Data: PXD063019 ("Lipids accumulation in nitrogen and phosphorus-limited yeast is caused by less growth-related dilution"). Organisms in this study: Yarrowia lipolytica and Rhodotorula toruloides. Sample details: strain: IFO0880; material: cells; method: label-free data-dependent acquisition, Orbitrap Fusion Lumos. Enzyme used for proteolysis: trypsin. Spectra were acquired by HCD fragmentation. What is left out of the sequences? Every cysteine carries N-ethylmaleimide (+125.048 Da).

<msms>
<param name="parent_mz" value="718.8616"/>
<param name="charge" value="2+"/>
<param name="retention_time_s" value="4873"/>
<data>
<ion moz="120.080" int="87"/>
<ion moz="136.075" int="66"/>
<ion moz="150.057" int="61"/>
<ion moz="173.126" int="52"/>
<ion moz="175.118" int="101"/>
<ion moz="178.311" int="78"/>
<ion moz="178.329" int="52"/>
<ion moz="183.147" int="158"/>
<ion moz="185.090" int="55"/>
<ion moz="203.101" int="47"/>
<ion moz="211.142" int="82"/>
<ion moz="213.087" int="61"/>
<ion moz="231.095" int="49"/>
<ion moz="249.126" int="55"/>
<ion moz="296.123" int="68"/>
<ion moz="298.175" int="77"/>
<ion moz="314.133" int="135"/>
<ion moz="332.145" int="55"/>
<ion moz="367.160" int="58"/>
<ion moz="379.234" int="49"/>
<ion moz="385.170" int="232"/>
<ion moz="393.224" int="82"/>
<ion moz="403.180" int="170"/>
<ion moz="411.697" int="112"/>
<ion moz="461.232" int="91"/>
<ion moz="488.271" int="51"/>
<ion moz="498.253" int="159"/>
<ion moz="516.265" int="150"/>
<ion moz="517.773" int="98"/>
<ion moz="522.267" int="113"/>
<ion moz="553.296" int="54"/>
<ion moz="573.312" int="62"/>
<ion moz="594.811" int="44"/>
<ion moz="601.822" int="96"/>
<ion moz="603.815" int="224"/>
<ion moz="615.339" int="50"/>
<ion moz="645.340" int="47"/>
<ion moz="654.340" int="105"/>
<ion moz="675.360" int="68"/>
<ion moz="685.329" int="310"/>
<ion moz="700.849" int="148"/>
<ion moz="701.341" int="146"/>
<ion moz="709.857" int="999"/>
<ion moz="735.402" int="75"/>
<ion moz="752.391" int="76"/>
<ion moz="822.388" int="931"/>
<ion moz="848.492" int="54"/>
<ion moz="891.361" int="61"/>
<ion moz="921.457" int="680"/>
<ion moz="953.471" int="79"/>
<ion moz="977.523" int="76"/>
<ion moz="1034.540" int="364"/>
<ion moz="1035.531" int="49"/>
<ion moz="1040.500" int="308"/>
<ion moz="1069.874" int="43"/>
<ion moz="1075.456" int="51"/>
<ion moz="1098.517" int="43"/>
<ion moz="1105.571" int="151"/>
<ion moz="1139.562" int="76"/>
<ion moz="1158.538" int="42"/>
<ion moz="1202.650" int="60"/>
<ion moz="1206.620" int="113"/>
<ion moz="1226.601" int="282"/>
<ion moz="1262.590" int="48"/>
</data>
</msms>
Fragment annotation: 175.118 y1 +R; 393.224 y3 +AF; 522.267 y4 +E; 685.329 y5 +Y; 822.388 y6 +H; 411.697 y6^2; 921.457 y7 +V; 461.232 y7^2; 1034.540 y8 +L; 517.773 y8^2; 1105.571 y9 +A; 553.296 y9^2; 1206.620 y10 +T; 603.815 y10^2; 654.340 y11^2 +T; 231.095 b2 +ET; 332.145 b3 +T; 403.180 b4 +A; 516.265 b5 +L; 615.339 b6 +V; 752.391 b7 +H; 594.811 y10-H2O^2; 645.340 y11-H2O^2; 213.087 b2-H2O; 314.133 b3-H2O; 385.170 b4-H2O; 498.253 b5-H2O; 203.101 a2; 488.271 a5; 709.857 parent-H2O^2; 120.080 imm F; 136.075 imm Y
Likeliest peptide: ETTALVHYEAFR
Probability: 0.99
Other possibilities: none close
PTMs: none | Formula: C65H97N17O20 | Calculated monoisotopic mass: 1435.7096 Da | Measured neutral mass: 1435.709 Da | Stretches of unproven order: A10-F11